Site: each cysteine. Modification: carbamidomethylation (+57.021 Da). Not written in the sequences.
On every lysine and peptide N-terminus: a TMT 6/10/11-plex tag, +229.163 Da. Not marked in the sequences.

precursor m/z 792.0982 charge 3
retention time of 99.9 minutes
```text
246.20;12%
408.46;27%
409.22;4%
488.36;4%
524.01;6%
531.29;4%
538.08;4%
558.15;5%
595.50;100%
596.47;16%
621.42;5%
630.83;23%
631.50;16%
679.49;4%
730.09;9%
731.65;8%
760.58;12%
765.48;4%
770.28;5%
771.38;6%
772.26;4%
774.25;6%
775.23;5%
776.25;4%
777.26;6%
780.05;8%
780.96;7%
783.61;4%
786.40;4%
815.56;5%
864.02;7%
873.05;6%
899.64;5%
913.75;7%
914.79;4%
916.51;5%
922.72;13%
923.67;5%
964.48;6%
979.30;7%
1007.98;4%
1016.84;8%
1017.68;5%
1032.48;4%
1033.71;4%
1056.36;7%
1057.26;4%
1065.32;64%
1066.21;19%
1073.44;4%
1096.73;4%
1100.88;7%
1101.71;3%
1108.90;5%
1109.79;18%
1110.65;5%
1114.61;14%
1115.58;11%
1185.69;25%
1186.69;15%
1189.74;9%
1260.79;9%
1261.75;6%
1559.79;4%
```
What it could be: {"IKDCVDAPTQGTVLGDAR": 0.99}
Molecular formula: C95[13C]8H174N26[15N]2O33S | Monoisotopic mass: 2373.2728 Da | Bond coverage: 12 of 17 | Protein match: Large neutral amino acids transporter small subunit 3 (SLC43A1, O75387) | Species: Homo sapiens | Neutral mass: 2373.273 Da | Residues the ladder does not order: I1-D3, Q10-T12, G15-D16
Fragment ions: 246.20 (y2+), 531.29 (y5+), 916.51 (y9+), 1114.61 (y11+), 558.15 (y11++), 1185.69 (y12+), 1559.79 (y15+), 815.56 (b3+), 408.46 (b3++), 488.36 (b4++), 538.08 (b5++), 1189.74 (b6+), 595.50 (b6++), 1260.79 (b7+), 630.83 (b7++), 679.49 (b8++), 730.09 (b9++), 873.05 (b12++), 922.72 (b13++), 979.30 (b14++), 1065.32 (b16++), 1100.88 (b17++), 864.02 (b12-H2O++), 1115.58 (y11+ isotope), 1186.69 (y12+ isotope), 1261.75 (b7+ isotope)

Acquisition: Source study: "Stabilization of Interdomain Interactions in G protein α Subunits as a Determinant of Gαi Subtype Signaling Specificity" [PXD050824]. Sample organism: Homo sapiens. Proteolysis: trypsin. How were the spectra acquired? On Orbitrap Fusion, using CID. Fragments were measured at unit resolution, so match them within 0.5 m/z.